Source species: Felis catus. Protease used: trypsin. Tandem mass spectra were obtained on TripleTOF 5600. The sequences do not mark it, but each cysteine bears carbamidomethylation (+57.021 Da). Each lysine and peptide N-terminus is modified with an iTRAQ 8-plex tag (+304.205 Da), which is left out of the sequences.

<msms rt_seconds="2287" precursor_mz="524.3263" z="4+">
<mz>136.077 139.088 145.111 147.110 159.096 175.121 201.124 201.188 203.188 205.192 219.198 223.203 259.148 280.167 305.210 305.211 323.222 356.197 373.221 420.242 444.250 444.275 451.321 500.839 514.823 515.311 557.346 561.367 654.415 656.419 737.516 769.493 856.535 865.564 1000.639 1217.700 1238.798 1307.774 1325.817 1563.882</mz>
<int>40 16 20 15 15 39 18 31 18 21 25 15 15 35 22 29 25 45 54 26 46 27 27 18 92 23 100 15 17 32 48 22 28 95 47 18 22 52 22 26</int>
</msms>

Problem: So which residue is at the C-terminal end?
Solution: Arginine [R].

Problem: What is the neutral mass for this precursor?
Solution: By the relation M = (m/z − 1.00728) × 4, M is 2093.276 Da.

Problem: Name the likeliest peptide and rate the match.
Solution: KQYPISLVLAPTR
How sure: 99%
Other possibilities: none

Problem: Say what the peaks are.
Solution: 557.346 (y5); 865.564 (b2); 514.823 (b3^2+); 373.221 (y3); 1307.774 (b6-H2O); 737.516 (b1); 1000.639 (a3); 444.250 (y4); 356.197 (y3-NH3); 136.077 (Imm-Y); 175.121 (y1); 656.419 (y6); 856.535 (y8); 1325.817 (b6); 769.493 (y7); 1238.798 (b5); 201.124 (IS internal); 654.415 (b6-H2O^2+)

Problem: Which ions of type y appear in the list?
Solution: y1, y3, y4, y5, y6, y7 and y8.

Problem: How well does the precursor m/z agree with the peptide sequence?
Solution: Calculated m/z: 524.3278; error: -2.9 ppm.

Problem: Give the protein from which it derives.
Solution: RNA helicase (DDX3X, A0ABI7VTC2), residues 264 to 276 (shared; other genes: 1).